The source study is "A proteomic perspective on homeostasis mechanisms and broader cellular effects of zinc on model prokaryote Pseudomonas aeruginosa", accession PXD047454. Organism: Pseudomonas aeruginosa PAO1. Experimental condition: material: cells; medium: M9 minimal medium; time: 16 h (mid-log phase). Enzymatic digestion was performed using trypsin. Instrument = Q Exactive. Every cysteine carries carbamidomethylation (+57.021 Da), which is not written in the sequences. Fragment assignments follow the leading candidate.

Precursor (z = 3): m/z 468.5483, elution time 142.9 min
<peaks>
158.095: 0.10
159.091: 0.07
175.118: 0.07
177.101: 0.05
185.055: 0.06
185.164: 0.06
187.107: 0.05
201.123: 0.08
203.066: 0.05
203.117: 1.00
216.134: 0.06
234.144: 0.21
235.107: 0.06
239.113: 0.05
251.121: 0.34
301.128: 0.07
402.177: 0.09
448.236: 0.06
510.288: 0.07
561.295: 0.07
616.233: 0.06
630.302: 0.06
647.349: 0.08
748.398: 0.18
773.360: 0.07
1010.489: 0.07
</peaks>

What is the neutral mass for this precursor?
Using (m/z − 1.00728) × 3, the mass is 1402.623 Da.

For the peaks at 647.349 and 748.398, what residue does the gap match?
The spacing comes out at 101.049. That corresponds to threonine (T), residue mass 101.048.

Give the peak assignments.
y2 234.144, y4 510.288, y5 647.349, y6 748.398, y7^2 448.236, y8 1010.489, y2-H2O 216.134, a2 251.121, int THY 402.177

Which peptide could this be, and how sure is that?
FMDDFTHYLSK, 99%

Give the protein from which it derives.
Catabolite repression control protein (crc, G3XDB0), residues 125 to 135.

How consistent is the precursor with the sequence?
With a calculated m/z of 468.5482, the error comes to +0.2 ppm.